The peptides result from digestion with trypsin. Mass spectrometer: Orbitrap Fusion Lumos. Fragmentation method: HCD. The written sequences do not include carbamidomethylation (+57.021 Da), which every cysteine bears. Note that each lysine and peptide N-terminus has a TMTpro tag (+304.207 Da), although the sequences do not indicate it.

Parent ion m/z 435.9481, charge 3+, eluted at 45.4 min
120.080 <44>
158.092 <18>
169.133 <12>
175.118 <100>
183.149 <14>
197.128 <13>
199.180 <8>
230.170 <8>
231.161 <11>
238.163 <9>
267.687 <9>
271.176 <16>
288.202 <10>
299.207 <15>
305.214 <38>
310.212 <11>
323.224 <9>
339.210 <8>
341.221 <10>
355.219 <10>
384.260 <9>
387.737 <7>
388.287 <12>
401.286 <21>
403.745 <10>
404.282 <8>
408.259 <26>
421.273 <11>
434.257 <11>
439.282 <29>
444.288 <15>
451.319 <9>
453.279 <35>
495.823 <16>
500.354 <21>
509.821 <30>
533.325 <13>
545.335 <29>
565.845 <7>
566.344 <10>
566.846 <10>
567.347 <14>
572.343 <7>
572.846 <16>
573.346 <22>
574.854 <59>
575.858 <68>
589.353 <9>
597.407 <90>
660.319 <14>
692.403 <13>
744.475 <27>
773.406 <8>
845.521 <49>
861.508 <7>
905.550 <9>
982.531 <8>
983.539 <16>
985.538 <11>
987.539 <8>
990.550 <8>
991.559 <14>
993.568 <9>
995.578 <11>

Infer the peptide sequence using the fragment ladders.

With m/z 435.9481 and charge 3+, the precursor has a neutral mass of 1304.822 Da.

y fragments, read from the C-terminus, starting with one water and one proton (19.018):
y1 175.118: +156.100 = R
y2 288.202: +113.084 = L/I
y3 401.286: +113.084 = L/I
y4 500.354: +99.068 = V
y5 597.407: +97.053 = P
y6 744.475: +147.068 = F
y7 845.521: +101.046 = T
From the end of the y ladder to the whole peptide (MH+): 460.31 = R with the terminal +304.21

The spectrum is assigned to RTFPVLLR, calculated mass 1304.825 Da. Caveat: nothing in these steps tells L from I.

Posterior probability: 0.99
Ions assigned: 175.118 is y1; 597.407 is y5; 845.521 is y7; 120.080 is immonium F; 305.214 is intact tag; 453.279 is b5²⁺; 509.821 is b6²⁺; 545.335 is b2-NH3; 744.475 is y6; 500.354 is y4; 401.286 is y3; 158.092 is y1-NH3; 271.176 is y2-NH3; 299.207 is y5²⁺; 197.128 is internal PV; 692.403 is b3-NH3; 169.133 is internal PV-CO; 310.212 is internal PVL; 231.161 is b1²⁺; 288.202 is y2; 403.745 is b4²⁺; 355.219 is b3²⁺; 384.260 is y3-NH3; 905.550 is b5